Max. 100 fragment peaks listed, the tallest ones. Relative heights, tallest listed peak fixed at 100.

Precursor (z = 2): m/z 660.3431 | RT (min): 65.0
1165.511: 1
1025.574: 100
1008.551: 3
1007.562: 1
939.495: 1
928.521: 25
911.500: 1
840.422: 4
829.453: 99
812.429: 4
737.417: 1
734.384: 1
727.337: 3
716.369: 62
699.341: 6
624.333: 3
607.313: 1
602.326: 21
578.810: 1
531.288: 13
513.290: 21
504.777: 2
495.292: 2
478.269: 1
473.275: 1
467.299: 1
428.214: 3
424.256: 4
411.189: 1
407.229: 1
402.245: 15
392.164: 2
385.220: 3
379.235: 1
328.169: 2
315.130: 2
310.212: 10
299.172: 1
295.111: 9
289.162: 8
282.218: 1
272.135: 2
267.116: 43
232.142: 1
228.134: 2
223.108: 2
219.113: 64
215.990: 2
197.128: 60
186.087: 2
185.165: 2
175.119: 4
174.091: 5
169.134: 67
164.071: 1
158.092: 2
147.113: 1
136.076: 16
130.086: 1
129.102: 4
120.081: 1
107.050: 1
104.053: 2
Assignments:
| m/z | ion |
|---|---|
| 104.05 | immonium M |
| 136.08 | immonium Y |
| 158.09 | y1-NH3 |
| 169.13 | int. PV-CO |
| 175.12 | y1 |
| 186.09 | int. NA |
| 197.13 | int. PV |
| 228.13 | int. IN |
| 232.14 | y2 |
| 267.12 | a2 |
| 272.14 | y3-NH3 |
| 289.16 | y3 |
| 295.11 | b2 |
| 299.17 | int. INA |
| 310.21 | int. PVI |
| 315.13 | int. NAE |
| 328.17 | int. MPV |
| 385.22 | y4-NH3 |
| 392.16 | b3 |
| 402.25 | y4 |
| 424.26 | int. PVIN |
| 428.21 | int. INAE |
| 495.29 | int. PVINA |
| 504.78 | y10-NH3 2+ |
| 513.29 | y10 2+ |
| 531.29 | y5 |
| 578.81 | y11 2+ |
| 602.33 | y6 |
| 624.33 | int. PVINAE |
| 699.34 | y7-NH3 |
| 716.37 | y7 |
| 812.43 | y8-NH3 |
| 829.45 | y8 |
| 911.50 | y9-NH3 |
| 928.52 | y9 |
| 1007.56 | y10-H2O |
| 1008.55 | y10-NH3 |
| 1025.57 | y10 |
Peptide candidates:
1. YMPVINAEIGGR (confident)
Calculated mass: 1318.6704 Da
Error: +1.0 ppm
Share of listed intensity explained: 85%
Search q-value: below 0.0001
Taxon: Streptococcus mutans
Observed mass: 1318.672 Da
Order taken from the database: none

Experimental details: This one is from Streptococcus mutans serotype C. Sample conditions: material: cytoplasmic membrane; medium: Terleckyj defined medium; genotype: srtA deletion. The digesting enzyme was trypsin. Instrument | Q Exactive HF.